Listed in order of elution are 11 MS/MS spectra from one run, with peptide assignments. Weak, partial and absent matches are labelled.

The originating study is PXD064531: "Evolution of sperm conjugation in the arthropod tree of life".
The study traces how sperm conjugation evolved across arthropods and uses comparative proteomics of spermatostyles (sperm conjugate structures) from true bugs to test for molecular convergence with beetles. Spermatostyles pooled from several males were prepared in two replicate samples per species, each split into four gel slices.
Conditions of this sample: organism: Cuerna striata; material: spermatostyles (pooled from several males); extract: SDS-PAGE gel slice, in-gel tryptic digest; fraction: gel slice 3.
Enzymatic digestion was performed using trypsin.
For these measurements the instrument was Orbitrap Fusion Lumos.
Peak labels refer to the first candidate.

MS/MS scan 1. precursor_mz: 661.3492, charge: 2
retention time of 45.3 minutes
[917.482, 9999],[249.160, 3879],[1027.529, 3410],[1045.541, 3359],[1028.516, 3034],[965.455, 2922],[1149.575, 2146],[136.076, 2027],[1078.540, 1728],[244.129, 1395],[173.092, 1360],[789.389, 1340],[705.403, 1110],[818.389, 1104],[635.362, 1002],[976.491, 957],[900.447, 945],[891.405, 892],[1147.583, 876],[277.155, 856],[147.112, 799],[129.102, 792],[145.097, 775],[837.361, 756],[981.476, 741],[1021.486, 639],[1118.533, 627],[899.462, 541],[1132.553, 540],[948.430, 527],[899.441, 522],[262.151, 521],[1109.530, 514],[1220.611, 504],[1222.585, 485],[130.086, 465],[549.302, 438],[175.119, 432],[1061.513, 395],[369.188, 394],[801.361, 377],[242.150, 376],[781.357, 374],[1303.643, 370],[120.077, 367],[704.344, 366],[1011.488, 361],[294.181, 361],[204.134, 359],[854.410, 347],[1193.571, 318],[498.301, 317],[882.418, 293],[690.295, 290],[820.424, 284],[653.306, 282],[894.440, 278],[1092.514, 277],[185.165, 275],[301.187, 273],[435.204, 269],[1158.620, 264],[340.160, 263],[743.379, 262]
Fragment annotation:
ion	m/z
y1 +K	147.112
y2 +F	294.181
y5 +PAS	549.302
y6 +R	705.403
y7 +D	820.424
y8 +P	917.482
y9 +Q	1045.541
y10 +I	1158.620
b2 +YI	277.155
b9	1028.516
y1-H2O	129.102
y1-NH3	130.086
y8-NH3	900.447
y9-H2O	1027.529
b9-NH3	1011.488
a2	249.160
internal-IQ	242.150
internal-PDR	369.188
imm Y	136.076
Best hit: YIQPDRPASFK - 99%
Cleavages seen: 8 of 10; Order not shown by the fragments: P7-S9

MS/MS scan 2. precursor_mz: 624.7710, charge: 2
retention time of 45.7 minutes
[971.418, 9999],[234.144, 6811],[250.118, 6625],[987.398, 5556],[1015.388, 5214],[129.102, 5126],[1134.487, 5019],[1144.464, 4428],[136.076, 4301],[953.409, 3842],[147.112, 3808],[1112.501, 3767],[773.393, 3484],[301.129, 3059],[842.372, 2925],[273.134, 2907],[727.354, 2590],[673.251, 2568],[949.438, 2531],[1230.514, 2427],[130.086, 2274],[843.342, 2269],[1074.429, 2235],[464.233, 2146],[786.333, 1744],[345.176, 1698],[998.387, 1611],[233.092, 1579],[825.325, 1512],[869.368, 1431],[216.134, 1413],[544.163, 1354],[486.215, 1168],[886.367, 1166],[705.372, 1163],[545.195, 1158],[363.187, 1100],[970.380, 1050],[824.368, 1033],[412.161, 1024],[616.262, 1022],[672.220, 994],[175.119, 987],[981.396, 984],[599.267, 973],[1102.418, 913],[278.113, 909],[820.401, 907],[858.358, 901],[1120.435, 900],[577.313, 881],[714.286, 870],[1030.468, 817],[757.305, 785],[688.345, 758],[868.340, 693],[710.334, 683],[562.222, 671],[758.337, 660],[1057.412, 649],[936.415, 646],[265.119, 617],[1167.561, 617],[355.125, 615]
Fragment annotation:
ion	m/z
y1 +K	147.112
y2 +S	234.144
y3 +E	363.187
y4 +T	464.233
y5 +L	577.313
y6 +Q	705.372
y7 +D(na)	842.372
y8 +E	971.418
y8²⁺	486.215
y9 +Y	1134.487
b2 +NY	278.113
b4 +ED(na)	544.163
b5 +Q	672.220
b7 +LT	886.367
b8 +E	1015.388
b9 +S	1102.418
y1-H2O	129.102
y1-NH3	130.086
y2-H2O	216.134
y3-H2O	345.176
y6-NH3	688.345
y7-H2O	824.368
y8-H2O	953.409
b7-H2O	868.340
b8-NH3	998.387
a2	250.118
a7	858.358
a8	987.398
a9	1074.429
parent-NH3²⁺	616.262
imm Y	136.076
Best hit: NYEDQLTESK + a sodium ion in place of a proton (+21.982 Da) (site open) - 90%

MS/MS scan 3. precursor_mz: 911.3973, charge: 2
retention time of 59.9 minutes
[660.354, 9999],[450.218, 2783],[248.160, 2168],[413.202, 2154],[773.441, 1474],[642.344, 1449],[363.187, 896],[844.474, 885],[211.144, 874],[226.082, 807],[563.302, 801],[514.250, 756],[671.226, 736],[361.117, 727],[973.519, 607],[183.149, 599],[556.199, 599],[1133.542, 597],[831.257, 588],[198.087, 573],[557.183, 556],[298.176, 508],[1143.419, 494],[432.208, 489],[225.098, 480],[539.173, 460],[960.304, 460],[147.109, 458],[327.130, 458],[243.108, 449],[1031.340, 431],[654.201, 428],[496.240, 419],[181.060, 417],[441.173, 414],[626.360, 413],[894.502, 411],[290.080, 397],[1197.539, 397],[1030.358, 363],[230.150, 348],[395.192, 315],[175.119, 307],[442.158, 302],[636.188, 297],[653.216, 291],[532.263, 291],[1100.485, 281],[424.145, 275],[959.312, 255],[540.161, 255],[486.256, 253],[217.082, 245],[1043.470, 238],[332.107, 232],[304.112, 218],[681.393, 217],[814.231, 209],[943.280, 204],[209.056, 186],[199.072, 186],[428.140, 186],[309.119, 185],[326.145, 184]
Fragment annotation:
ion	m/z
y2 +TK	248.160
y3 +D	363.187
y4 +S	450.218
y5 +L	563.302
y6 +P	660.354
y7 +L	773.441
y8 +A	844.474
y9 +E	973.519
y10 +C(cam)	1133.542
b2 +QN	243.108
y2-H2O	230.150
y4-H2O	432.208
y6-H2O	642.344
b2-H2O	225.098
b2-NH3	226.082
b3-H2O	326.145
b3-NH3	327.130
b4-H2O	441.173
b4-NH3	442.158
b5-H2O	556.199
b5-NH3	557.183
b6-NH3	671.226
b7-NH3	831.257
b8-H2O	959.312
b8-NH3	960.304
b9-H2O	1030.358
b9-NH3	1031.340
internal-LP-CO	183.149
internal-TD-H2O	199.072
internal-LP	211.144
internal-TD	217.082
internal-C(cam)E	290.080
internal-PLS	298.176
internal-SDT	304.112
internal-TDD	332.107
internal-C(cam)EA	361.117
internal-PLSD	413.202
internal-PLSDT	514.250
Best hit: QNTDDNC(cam)EALPLSDTK selected as M+1 - 90%
Cleavages seen: 10 of 15; Order not shown by the fragments: Q1-N2, T3-N6, T15-K16

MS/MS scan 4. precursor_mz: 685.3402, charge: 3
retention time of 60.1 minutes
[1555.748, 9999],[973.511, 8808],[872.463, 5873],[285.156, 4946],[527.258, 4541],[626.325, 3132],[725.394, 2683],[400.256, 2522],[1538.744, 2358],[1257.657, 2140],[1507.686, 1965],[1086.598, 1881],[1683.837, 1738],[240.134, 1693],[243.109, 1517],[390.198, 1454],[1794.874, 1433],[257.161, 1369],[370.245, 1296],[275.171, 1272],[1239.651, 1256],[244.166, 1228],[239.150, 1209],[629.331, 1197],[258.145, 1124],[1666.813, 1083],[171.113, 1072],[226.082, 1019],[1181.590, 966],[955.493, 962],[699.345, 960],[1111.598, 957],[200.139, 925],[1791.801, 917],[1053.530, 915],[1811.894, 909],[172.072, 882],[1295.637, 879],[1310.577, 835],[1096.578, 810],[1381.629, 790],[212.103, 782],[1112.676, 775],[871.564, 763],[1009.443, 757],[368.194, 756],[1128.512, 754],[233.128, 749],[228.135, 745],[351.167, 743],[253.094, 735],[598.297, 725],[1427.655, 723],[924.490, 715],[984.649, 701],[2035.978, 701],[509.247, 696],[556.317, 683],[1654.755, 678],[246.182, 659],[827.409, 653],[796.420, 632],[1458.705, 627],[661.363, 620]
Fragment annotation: none made
Best hit: not identified

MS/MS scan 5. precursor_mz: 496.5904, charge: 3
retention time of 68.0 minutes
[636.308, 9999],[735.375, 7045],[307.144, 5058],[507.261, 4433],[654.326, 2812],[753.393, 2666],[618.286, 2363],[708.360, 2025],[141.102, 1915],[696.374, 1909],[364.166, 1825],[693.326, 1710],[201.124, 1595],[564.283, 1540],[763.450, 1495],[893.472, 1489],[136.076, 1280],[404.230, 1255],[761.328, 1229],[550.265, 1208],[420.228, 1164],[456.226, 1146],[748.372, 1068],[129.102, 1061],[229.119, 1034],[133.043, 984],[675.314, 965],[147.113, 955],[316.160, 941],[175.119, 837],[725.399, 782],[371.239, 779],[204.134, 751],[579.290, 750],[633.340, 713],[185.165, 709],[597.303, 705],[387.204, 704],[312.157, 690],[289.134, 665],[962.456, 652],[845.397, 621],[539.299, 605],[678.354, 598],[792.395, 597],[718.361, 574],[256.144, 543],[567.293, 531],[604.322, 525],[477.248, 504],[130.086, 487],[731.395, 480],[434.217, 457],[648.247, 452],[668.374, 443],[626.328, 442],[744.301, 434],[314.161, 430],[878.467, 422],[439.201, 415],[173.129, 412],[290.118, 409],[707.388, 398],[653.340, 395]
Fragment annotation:
ion	m/z
y1 +K	147.113
y2 +C(cam)	307.144
y3 +L	420.228
y4 +S	507.261
y5 +E	636.308
y6 +V	735.375
b3 +(cam)-KFA	404.230
b4 +Y	567.293
b5 +S	654.326
b6 +V	753.393
y1-H2O	129.102
y1-NH3	130.086
y2-H2O	289.134
y2-NH3	290.118
y5-H2O	618.286
b3-NH3	387.204
b4-NH3	550.265
a4	539.299
a5	626.328
a6	725.399
internal-SL-CO	173.129
internal-SL	201.124
internal-VE	229.119
imm C(cam)	133.043
imm Y	136.076
Best hit: (cam)-KFAYSVVESLC(cam)K - 60%; K(cam)FAYSVVESLC(cam)K - 15%
These differ only in where the modification sits.

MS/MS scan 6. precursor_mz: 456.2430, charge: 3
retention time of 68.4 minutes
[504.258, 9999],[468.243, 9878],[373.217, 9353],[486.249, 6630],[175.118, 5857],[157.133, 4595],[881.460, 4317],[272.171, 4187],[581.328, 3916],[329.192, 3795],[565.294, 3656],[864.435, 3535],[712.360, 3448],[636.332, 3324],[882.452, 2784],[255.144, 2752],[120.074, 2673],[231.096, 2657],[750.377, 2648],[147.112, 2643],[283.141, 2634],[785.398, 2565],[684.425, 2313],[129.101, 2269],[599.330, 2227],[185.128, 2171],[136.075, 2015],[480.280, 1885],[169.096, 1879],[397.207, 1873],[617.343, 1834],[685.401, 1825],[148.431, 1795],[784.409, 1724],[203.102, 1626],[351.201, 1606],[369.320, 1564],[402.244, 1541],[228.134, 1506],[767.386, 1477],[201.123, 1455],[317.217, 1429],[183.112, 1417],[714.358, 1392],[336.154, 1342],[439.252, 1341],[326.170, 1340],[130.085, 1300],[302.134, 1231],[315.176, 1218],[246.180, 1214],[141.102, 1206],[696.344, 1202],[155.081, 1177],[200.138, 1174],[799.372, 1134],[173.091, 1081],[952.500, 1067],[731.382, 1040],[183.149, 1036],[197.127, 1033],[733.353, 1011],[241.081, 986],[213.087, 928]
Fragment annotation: none made
Best hit: no reliable match

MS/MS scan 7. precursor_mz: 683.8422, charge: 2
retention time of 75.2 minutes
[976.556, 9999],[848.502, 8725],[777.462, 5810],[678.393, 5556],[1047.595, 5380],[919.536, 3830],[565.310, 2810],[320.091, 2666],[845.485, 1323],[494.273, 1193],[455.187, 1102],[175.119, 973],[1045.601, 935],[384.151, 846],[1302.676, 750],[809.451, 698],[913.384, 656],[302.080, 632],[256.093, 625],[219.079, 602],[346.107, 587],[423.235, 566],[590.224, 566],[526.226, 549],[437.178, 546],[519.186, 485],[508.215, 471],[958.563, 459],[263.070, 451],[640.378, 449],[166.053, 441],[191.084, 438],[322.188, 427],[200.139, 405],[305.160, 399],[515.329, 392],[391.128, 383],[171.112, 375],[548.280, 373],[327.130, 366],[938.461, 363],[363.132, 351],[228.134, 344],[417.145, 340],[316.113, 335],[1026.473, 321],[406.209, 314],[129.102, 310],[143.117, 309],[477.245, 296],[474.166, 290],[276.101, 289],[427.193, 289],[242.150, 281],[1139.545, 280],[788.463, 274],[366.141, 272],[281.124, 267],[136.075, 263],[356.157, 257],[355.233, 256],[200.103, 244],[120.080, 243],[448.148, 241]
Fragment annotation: none made
Best hit: none found

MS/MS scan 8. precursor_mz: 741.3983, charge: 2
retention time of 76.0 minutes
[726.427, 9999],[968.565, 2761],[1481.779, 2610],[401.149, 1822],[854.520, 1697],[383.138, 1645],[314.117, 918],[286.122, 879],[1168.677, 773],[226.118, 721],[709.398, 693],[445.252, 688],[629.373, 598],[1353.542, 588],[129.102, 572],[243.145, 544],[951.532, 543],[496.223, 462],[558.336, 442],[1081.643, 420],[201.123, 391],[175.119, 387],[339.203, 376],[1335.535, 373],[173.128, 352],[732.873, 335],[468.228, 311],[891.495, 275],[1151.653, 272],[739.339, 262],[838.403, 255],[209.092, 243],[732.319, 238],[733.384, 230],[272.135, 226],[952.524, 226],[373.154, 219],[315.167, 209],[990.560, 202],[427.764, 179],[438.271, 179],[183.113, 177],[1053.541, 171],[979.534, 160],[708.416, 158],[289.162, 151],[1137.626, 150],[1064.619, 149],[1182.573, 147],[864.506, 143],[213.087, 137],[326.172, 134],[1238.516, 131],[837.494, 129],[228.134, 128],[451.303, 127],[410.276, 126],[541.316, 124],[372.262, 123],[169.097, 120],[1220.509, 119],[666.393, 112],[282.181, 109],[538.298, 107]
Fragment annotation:
ion	m/z
y1 +R	175.119
y2 +N	289.162
y4 +GV	445.252
y5 +L	558.336
y6 +A	629.373
y7 +P	726.427
y8 +K	854.520
y8²⁺	427.764
y9 +N	968.565
y10 +L	1081.643
y11 +S	1168.677
b3 +C(pyrocam)GI	314.117
b4 +S	401.149
y2-NH3	272.135
y7-NH3	709.398
y8-NH3	837.494
y9-NH3	951.532
y10-NH3	1064.619
y11-NH3	1151.653
b4-H2O	383.138
b5-H2O	496.223
b7-NH3	739.339
a3	286.122
a4	373.154
internal-PA	169.097
internal-IS-CO	173.128
internal-IS-H2O	183.113
internal-IS	201.123
internal-LN	228.134
internal-NK	243.145
internal-PAL	282.181
internal-SLN	315.167
internal-PALG	339.203
internal-KPAL	410.276
internal-PALGV	438.271
Best hit: C(pyrocam)GISLNKPALGVNR - 70%

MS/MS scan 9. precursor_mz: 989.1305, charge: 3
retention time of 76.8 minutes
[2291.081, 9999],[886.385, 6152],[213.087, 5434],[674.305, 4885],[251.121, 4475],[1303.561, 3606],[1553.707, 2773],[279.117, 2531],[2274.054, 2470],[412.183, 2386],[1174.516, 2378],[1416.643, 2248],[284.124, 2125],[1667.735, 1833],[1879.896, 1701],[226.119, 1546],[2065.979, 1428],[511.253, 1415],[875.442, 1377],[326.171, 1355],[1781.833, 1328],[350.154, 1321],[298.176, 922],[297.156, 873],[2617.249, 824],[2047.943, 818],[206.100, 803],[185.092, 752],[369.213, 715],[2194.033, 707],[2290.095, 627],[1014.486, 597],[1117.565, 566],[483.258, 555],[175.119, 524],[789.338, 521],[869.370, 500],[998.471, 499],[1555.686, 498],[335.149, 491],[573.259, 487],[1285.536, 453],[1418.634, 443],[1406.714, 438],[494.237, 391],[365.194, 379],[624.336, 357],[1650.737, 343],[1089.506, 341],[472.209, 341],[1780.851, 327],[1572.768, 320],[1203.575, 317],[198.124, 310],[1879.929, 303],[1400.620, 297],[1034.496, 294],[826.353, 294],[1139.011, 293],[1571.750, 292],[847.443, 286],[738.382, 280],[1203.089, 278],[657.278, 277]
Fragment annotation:
ion	m/z
y1 +R	175.119
y2 +C(cam)	335.149
y3 +H	472.209
y4 +T	573.259
y5 +T	674.305
y6 +D	789.338
y7 +P	886.385
y8 +K	1014.486
y9 +C(cam)	1174.516
y10 +E	1303.561
y11 +L	1416.643
y12 +H	1553.707
y13 +N	1667.735
y14 +I	1780.851
y15 +V	1879.896
y17 +AD	2065.979
y18 +Q	2194.033
y19 +P	2291.081
b2 +MF	279.117
b3 +A	350.154
y5-NH3	657.278
y7-NH3	869.370
y10-H2O	1285.536
y13-NH3	1650.737
y17-H2O	2047.943
b20-H2O	2274.054
a2	251.121
internal-PD-CO	185.092
internal-PQ-CO	198.124
internal-PD	213.087
internal-PQ	226.119
internal-APD	284.124
internal-PQA	297.156
internal-PDI	326.171
internal-INH	365.194
internal-PQAD	412.183
internal-NHLE	494.237
internal-PQADV	511.253
internal-PQADVI	624.336
Best hit: MFAPDIPQADVINHLEC(cam)KPDTTHC(cam)R - 99%
Cleavages seen: 20 of 24; Order not shown by the fragments: M1-F2, P4-I6, A9-D10

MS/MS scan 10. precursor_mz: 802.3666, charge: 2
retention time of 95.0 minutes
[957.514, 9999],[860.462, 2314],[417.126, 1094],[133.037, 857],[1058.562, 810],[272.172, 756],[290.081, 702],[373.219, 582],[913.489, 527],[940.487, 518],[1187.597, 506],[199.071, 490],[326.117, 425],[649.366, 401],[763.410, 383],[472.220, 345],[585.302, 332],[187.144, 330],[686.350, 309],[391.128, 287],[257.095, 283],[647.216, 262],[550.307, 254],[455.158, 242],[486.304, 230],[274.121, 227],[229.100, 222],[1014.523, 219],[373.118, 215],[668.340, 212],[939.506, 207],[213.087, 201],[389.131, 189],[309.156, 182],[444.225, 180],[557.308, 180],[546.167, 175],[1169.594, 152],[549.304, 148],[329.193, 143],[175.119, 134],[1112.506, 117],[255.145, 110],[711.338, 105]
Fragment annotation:
ion	m/z
y1 +R	175.119
y2 +P	272.172
y3 +T	373.219
y4 +L	486.304
y5 +Y	649.366
y6 +N	763.410
y7 +P	860.462
y8 +P	957.514
y9 +T	1058.562
y10 +E	1187.597
b2 +C(pyrocam)L	257.095
b3 +C(cam)	417.126
b4 +E	546.167
b5 +T	647.216
y2-NH3	255.145
y8-H2O	939.506
y8-NH3	940.487
y10-H2O	1169.594
y10-H2O²⁺	585.302
a2	229.100
a3	389.131
internal-LC(cam)	274.121
internal-C(cam)E	290.081
internal-PPN	309.156
internal-C(cam)ET-H2O	373.118
internal-C(cam)ET	391.128
internal-PPNY	472.220
internal-PPNYLT	686.350
Best hit: C(pyrocam)LC(cam)ETPPNYLTPR - 75%

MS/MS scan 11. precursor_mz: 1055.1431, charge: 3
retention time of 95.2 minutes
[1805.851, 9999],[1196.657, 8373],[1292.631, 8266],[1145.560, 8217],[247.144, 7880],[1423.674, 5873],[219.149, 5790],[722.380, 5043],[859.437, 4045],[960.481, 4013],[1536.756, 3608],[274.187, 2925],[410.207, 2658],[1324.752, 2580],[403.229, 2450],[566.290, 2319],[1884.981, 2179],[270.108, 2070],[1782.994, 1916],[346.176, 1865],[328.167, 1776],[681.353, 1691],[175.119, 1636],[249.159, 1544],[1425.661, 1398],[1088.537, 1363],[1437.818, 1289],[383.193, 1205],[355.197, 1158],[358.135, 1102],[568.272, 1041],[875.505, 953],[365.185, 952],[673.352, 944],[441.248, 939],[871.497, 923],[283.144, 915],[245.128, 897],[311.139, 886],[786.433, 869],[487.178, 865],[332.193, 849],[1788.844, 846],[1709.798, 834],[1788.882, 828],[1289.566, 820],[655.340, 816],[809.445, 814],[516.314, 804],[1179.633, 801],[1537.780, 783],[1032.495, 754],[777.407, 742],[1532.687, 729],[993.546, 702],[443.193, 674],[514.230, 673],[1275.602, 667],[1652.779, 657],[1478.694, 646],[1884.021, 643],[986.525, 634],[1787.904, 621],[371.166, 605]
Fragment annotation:
ion	m/z
y1 +R	175.119
y2 +V	274.187
y3 +E	403.229
y4 +Y	566.290
y6 +GV	722.380
y7 +H	859.437
y8 +T	960.481
y9 +Q	1088.537
y10 +G	1145.560
y11 +F	1292.631
y12 +M	1423.674
y13 +I	1536.756
y16 +PGD	1805.851
y28²⁺	1532.687
b2 +VF	247.144
b3 +Y	410.207
y11-NH3	1275.602
y16-NH3	1788.844
a2	219.149
internal-IM	245.128
internal-PGD	270.108
internal-FY-CO	283.144
internal-FY	311.139
internal-PGDI	383.193
internal-PGDIM	514.230
Best hit: VFYLN(deam)GGGAEDSM(ox)PGDIMFGQTHGVYEVR - 90%
Cleavages seen: 16 of 28; Order not shown by the fragments: L4-M13, P14-D16, G24-V25